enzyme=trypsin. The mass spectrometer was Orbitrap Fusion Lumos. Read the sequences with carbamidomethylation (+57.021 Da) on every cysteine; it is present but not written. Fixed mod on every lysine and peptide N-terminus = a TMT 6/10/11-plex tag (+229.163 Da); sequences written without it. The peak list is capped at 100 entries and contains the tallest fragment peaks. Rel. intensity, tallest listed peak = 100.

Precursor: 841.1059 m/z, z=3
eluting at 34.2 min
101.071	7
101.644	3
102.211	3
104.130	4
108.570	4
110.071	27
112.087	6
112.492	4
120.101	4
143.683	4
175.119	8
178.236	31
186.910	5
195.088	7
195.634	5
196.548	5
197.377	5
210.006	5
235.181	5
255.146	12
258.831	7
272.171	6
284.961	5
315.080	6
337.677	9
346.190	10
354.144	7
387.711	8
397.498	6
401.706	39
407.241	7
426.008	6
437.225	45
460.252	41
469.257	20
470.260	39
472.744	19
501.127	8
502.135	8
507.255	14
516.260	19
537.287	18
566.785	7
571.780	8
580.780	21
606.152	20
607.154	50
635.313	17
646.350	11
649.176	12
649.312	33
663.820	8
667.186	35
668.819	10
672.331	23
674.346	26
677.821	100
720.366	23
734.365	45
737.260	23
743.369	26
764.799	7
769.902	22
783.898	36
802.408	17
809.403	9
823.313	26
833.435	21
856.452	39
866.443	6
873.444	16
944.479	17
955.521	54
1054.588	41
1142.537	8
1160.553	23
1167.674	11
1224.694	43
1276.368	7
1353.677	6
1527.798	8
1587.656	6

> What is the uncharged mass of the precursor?
2520.296 Da = 3 × (m/z − 1.00728).

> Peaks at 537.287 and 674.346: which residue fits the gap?
Between the peaks lies a gap of 137.059, matching histidine (H), for which the residue mass is 137.059.

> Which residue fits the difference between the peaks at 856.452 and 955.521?
Spacing 99.069 -> valine (V), residue mass 99.068.

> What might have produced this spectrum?
SGYHQAASEHGLVVIAPDTSPR (0.99)

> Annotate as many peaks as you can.
immonium Q = 101.071; immonium H = 110.071; immonium R-NH3 = 112.087; y(1) = 175.119; HG internal = 195.088; y(2)-NH3 = 255.146; y(2) = 272.171; b(4)^2+ = 337.677; b(5)^2+ = 401.706; HGLV internal = 407.241; b(6)^2+ = 437.225; y(4) = 460.252; y(9)-H2O^2+ = 469.257; b(7)^2+ = 472.744; b(8)-H2O^2+ = 507.255; b(8)^2+ = 516.260; b(3) = 537.287; b(9)-H2O^2+ = 571.780; b(9)^2+ = 580.780; a(4) = 646.350; b(10)^2+ = 649.312; b(11)-H2O^2+ = 668.819; y(6) = 672.331; b(4) = 674.346; b(11)^2+ = 677.821; b(12)^2+ = 734.365; y(7) = 743.369; b(13)^2+ = 783.898; b(5) = 802.408; b(14)^2+ = 833.435; y(8) = 856.452; b(6) = 873.444; b(7) = 944.479; y(9) = 955.521; y(10) = 1054.588; b(9)-H2O = 1142.537; b(9) = 1160.553; y(11) = 1167.674; y(12) = 1224.694

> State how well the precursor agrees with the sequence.
We calculate m/z 841.1047, so the error is +1.4 ppm.

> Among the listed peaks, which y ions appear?
y1, y2, y4, y6, y7, y8, y9, y10, y11 and y12.

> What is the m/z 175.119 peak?
m/z 175.119 represents y(1), namely the last residue (R), charge 1+.